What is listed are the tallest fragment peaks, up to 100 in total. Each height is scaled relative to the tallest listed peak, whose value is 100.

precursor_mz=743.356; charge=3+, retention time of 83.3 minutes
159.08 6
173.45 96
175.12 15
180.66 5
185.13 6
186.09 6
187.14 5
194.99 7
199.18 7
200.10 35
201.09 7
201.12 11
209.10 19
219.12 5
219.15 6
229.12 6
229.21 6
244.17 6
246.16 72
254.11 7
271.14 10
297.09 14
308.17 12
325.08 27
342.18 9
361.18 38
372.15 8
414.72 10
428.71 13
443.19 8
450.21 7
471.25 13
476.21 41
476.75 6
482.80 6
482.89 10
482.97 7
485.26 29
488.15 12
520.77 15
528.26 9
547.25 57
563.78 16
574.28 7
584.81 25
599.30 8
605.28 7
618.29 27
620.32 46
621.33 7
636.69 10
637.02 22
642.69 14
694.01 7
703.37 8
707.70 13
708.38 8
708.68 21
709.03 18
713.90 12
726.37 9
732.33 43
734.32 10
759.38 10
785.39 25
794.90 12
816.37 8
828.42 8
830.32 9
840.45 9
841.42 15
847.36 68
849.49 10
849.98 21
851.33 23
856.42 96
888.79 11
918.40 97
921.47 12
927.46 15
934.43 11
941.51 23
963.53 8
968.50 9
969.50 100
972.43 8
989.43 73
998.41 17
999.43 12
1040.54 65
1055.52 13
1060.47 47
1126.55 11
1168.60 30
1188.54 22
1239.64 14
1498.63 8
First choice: AEAERDIAIAQAAADNAAN[+0.9840]DAR (99%)
Bond coverage: 16 of 21
Measured neutral mass: 2227.046 Da
Order not fixed by the main ion series: A1-E2, A3-I7
Fragment assignments:
  969.50 b9
  918.40 y9
  856.42 b8
  989.43 y10
  246.16 y2
  847.36 y8
  1040.54 b10
  547.25 y5
  1060.47 y11
  620.32 b12++
  732.33 y7
  476.21 y4
  361.18 y3
  200.10 internal AQ
  1168.60 b11
  485.26 b9++
  618.29 y6
  785.39 b7
  584.81 b11++
  941.51 a9
  1188.54 y12
  175.12 y1
  841.42 b17++
  520.77 b10++
  1239.64 b12
  428.71 b8++
  201.12 internal DI-CO
  271.14 internal AQA
  830.32 y8-NH3
  342.18 internal AQAA
  828.42 a8
  372.15 internal AADN
  201.09 b2
  254.11 b3-H2O
  229.12 internal DI
  185.13 internal IA
  186.09 internal NA

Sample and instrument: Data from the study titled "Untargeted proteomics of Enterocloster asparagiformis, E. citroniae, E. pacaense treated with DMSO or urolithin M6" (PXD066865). Digested with trypsin. Recorded on Orbitrap Fusion.